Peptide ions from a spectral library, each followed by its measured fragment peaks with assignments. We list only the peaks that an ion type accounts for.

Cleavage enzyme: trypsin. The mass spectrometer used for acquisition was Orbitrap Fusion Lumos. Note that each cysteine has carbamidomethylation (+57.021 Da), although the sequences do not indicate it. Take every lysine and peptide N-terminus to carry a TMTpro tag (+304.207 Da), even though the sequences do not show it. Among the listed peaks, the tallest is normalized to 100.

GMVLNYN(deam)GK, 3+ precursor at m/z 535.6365
136.075	41	Imm-Y
228.134	7	LN internal
305.214	11	cleaved tag
362.235	13	b1
451.319	25	y1
465.281	12	a2
493.275	61	b2
508.341	57	y2
564.348	18	a3
592.343	100	b3
605.354	5	y3-H2O
623.368	34	y3
677.433	3	a4
705.428	28	b4
786.429	10	y4
791.471	3	a5
819.470	24	b5
900.476	3	y5
P(correct): 99%

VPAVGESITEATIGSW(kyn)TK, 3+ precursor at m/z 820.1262
203.103	4	TE-CO internal
231.097	12	TE internal
256.093	18	GES-H2O internal
274.103	8	GES internal
284.124	5	TEA-H2O internal
284.160	14	SIT-H2O internal
286.140	5	VGE internal
302.134	7	TEA internal
302.171	6	SIT internal
305.215	9	cleaved tag
373.169	5	VGES internal
376.288	10	a1
404.282	93	b1
451.320	51	y1
552.367	54	y2
572.372	44	b3
671.440	78	b4
725.417	11	y3-NH3
728.464	23	b5
742.440	30	y3
829.471	28	y4
857.505	41	b6
868.485	17	y5-H2O
886.494	100	y5
926.524	42	b7-H2O
944.538	40	b7
981.565	5	y6-H2O
999.579	21	y6
1029.629	4	a8
1057.620	26	b8
1100.625	14	y7
1158.670	8	b9
1171.664	8	y8
1287.718	5	b10
1358.759	4	b11
1441.789	3	b12-H2O
P(correct): 90%